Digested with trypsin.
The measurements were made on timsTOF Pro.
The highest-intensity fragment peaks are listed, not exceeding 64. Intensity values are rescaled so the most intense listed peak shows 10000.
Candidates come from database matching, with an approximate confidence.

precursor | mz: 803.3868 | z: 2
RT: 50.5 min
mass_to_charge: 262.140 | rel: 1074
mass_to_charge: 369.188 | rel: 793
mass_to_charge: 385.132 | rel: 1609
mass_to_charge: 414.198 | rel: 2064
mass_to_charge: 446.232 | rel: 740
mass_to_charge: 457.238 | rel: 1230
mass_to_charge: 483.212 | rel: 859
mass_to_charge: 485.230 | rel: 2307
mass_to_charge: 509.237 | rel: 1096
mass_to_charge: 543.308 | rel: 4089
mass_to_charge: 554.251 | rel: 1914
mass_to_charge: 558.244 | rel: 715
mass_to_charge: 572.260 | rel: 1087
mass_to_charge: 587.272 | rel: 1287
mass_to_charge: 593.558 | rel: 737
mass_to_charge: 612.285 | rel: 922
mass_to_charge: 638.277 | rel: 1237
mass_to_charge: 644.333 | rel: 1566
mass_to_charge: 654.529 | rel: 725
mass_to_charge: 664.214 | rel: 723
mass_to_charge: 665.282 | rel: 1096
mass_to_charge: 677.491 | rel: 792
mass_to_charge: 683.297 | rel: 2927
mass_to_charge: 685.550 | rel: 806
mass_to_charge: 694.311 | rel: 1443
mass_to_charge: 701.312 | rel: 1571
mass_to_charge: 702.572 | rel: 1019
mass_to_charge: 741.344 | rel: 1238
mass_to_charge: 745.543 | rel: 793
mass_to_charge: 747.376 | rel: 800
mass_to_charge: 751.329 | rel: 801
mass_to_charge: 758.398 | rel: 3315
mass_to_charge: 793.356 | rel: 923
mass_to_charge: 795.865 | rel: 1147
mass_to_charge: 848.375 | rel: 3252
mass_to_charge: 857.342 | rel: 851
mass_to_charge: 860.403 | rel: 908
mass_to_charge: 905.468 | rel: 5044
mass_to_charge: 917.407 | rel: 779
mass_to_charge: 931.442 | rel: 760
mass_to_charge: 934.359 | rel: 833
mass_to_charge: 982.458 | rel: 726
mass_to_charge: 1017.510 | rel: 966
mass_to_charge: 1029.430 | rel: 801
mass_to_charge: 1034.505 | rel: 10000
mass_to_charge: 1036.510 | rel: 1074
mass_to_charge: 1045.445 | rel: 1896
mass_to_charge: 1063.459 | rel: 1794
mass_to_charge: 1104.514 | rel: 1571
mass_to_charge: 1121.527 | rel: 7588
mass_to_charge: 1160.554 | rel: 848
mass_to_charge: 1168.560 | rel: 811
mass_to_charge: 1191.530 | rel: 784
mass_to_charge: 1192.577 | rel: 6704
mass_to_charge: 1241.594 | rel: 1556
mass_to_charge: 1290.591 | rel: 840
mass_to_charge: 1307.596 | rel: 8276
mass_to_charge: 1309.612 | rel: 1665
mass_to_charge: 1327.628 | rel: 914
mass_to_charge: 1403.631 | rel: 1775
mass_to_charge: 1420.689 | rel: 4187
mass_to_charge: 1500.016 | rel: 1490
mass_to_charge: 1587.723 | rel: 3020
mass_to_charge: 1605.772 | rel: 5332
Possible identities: {"[Carbamidomethyl]-GAIDASEFSQPAIDK": "more likely than not, 65%"}
Peak identities: 262.140 y2, 543.308 y5, 758.398 y7, 905.468 y8, 1034.505 y9, 1121.527 y10, 1192.577 y11, 1307.596 y12, 1420.689 y13, 414.198 b4, 485.230 b5, 572.260 b6, 701.312 b7, 848.375 b8, 1063.459 b10, 509.237 y9-NH3^2, 1104.514 y10-NH3, 1290.591 y12-NH3, 1403.631 y13-NH3, 554.251 b6-H2O, 683.297 b7-H2O, 917.407 b9-H2O, 1045.445 b10-H2O, 1327.628 b13-NH3, 457.238 a5, 1605.772 parent